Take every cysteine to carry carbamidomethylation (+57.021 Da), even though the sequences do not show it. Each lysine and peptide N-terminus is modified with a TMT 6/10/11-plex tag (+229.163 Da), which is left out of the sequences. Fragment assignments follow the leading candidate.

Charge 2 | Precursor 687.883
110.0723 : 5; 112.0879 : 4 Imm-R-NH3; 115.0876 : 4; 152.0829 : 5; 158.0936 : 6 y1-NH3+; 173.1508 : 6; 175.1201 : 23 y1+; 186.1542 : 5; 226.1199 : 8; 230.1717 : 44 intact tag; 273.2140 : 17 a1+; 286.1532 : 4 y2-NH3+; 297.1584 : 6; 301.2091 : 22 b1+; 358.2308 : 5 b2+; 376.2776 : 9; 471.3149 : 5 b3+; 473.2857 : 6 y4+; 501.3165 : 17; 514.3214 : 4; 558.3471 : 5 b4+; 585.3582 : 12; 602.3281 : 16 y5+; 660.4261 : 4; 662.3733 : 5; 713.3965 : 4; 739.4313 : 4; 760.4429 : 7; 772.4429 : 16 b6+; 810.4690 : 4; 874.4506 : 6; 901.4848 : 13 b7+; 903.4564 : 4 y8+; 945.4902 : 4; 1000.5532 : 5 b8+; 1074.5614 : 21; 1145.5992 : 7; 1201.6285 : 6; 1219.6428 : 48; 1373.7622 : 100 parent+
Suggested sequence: AGLSVDEVAQR via the M+1 peak 0.90
Mods: only the fixed ones; Explained intensity: 60%; Cleavages seen: 8 of 10; Precursor neutral mass: 1373.751 Da (M+1 peak); Stretches of unproven order: V5-D6, A9-Q10
Likely also present: APTYPDAVVGR [z=2] - y5+ 501.32, b4+ 662.37, y7+ 713.40, b6+ 874.45, b7+ 945.49, y10+ 1074.56

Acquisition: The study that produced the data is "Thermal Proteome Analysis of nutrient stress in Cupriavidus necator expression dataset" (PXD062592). organism=Cupriavidus necator H16. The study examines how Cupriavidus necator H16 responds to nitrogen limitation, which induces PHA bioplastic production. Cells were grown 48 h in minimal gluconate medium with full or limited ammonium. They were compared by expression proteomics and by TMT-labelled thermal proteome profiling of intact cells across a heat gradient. Conditions of this sample: strain: H16; material: cells. The peptides result from digestion with trypsin. Data were collected on Q Exactive. Note that fragments of known charge are reported as if singly charged.